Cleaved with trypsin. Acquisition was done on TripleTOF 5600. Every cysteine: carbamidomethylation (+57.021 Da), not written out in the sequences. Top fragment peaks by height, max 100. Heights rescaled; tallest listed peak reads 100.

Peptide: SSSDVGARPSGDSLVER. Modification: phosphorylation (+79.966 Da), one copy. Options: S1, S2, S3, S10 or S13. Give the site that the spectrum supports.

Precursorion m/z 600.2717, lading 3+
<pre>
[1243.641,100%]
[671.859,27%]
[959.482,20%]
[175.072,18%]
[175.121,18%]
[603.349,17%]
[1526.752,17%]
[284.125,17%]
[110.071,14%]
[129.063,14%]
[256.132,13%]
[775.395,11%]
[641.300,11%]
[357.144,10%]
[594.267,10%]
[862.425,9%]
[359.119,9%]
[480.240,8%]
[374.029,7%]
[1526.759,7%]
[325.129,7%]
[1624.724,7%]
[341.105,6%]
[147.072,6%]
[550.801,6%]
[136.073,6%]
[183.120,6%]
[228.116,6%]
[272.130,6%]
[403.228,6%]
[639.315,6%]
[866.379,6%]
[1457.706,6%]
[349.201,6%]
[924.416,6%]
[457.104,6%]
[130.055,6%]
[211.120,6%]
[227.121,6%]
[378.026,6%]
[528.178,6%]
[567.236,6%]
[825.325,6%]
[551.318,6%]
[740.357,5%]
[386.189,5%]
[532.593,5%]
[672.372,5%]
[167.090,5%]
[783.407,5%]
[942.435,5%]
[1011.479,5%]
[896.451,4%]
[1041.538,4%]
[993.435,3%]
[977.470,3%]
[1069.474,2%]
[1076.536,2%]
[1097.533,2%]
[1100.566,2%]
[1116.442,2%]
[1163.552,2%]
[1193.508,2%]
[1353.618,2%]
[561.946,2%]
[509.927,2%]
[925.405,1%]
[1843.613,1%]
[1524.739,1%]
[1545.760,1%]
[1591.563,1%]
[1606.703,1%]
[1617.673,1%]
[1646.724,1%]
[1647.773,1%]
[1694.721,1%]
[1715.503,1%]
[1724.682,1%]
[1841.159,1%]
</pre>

S3 is the modified position, so the peptide reads SSS[Phospho]DVGARPSGDSLVER. Judged by b2 at 175.072 and y15 at 1624.724, the fit is to S3 and not to S2. The assignment to S3 agrees with b2 at 175.072 and y15 at 1624.724, while the assignment to S1 does not. The observation of y13 2+ at 671.859, y9 at 959.482 and y12 at 1243.641 is consistent with S3 and inconsistent with S10.

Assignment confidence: 0.95
Fragment matches: 175.072 (b2) | 175.121 (y1) | 357.144 (internal-PSGD) | 359.119 (b4-H3PO4) | 403.228 (y3) | 457.104 (b4) | 480.240 (y9 2+) | 594.267 (precursor-H2O 3+) | 603.349 (y5) | 671.859 (y13 2+) | 775.395 (y7) | 862.425 (y8) | 942.435 (y9-NH3) | 959.482 (y9) | 1243.641 (y12) | 1526.759 (y15-H3PO4) | 1606.703 (b16-H2O) | 1624.724 (y15) | 1694.721 (y16-NH3)